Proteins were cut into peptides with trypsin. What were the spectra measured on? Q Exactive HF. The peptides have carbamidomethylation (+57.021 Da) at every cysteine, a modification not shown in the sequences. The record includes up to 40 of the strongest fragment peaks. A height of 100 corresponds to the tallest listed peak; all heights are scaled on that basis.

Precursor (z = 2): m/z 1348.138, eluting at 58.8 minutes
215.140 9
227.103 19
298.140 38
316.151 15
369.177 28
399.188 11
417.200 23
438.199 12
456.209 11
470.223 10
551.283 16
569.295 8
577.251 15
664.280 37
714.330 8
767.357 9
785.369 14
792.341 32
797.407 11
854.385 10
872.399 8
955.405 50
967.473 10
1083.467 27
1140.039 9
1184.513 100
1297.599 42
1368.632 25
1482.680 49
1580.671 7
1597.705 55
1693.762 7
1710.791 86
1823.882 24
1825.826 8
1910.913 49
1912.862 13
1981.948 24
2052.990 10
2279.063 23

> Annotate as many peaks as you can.
577.251 (y5), 664.280 (y6 +S), 792.341 (y7 +Q), 955.405 (y8 +Y), 1083.467 (y9 +Q), 1184.513 (y10 +T), 1297.599 (y11 +I), 1368.632 (y12 +A), 1482.680 (y13 +N), 1597.705 (y14 +D), 1710.791 (y15 +L), 1823.882 (y16 +I), 1910.913 (y17 +S), 1981.948 (y18 +A), 2052.990 (y19 +A), 1140.039 (y21++ +PE), 316.151 (b3 +SDI), 417.200 (b4 +T), 714.330 (b7 +PEA), 785.369 (b8 +A), 872.399 (b9 +S), 2279.063 (b21), 1580.671 (y14-NH3), 1693.762 (y15-NH3), 298.140 (b3-H2O), 399.188 (b4-H2O), 767.357 (b8-H2O), 854.385 (b9-H2O), 967.473 (b10-H2O), 215.140 (internal IT), 227.103 (internal PE), 369.177 (internal PEAA), 456.209 (internal PEAAS), 569.295 (internal PEAASI)

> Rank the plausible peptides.
SDITPEAASILDNAITQYQSCGNAR
Chance of being right: 99%

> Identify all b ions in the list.
b3, b4, b7, b8, b9 and b21.

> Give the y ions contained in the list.
y5, y6, y7, y8, y9, y10, y11, y12, y13, y14, y15, y16, y17, y18, y19 and y21.

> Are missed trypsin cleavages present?
None.

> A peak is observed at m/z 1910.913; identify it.
The ion at m/z 1910.913 is y17, corresponding to the last 17 residues (SILDNAITQYQSCGNAR), charge 1+.